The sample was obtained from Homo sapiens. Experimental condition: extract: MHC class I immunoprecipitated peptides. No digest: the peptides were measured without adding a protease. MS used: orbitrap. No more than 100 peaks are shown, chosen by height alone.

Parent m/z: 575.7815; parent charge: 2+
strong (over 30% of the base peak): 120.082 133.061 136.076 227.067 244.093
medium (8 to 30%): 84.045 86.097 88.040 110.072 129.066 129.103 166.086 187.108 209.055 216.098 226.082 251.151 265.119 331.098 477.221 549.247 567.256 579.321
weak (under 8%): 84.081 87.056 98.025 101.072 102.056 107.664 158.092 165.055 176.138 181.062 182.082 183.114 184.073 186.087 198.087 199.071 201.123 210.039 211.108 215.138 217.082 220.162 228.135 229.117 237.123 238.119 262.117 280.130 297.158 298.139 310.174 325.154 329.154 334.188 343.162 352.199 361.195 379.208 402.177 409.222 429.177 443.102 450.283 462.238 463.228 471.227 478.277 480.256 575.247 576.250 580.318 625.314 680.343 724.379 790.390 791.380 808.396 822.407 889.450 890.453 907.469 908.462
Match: DQVQIHTYF
How sure: 99%
Mods: none; Theoretical neutral mass: 1149.5455 Da; Share of listed intensity explained: 64%; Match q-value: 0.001; Protein match: Peptidyl-prolyl cis-trans isomerase FKBP9 (FKBP9, O95302); Protein positions: 146-154; Taxon: Homo sapiens; Measured neutral mass: 1149.548 Da; Order taken from the database: D1-Q2, H6-T7
Peaks accounted for:
m/z 166.09: y1+
m/z 329.15: y2+
m/z 567.26: y4+
m/z 680.34: y5+
m/z 808.40: y6+
m/z 907.47: y7+
m/z 244.09: b2+
m/z 343.16: b3+
m/z 471.23: b4+
m/z 822.41: b7+
m/z 549.25: y4-H2O+
m/z 790.39: y6-H2O+
m/z 791.38: y6-NH3+
m/z 889.45: y7-H2O+
m/z 226.08: b2-H2O+
m/z 227.07: b2-NH3+
m/z 325.15: b3-H2O+
m/z 88.04: a1+
m/z 216.10: a2+
m/z 228.14: internal-QV
m/z 237.12: internal-TY-CO
m/z 251.15: internal-IH
m/z 265.12: internal-TY
m/z 334.19: internal-IHT-H2O
m/z 352.20: internal-IHT
m/z 379.21: internal-QIH
m/z 402.18: internal-HTY
m/z 478.28: internal-VQIH
m/z 480.26: internal-QIHT
m/z 84.05: Q-NH3 immonium
m/z 86.10: L/I immonium
m/z 101.07: Q immonium
m/z 110.07: H immonium
m/z 120.08: F immonium
m/z 136.08: Y immonium
m/z 890.45: y7-H2O+ isotope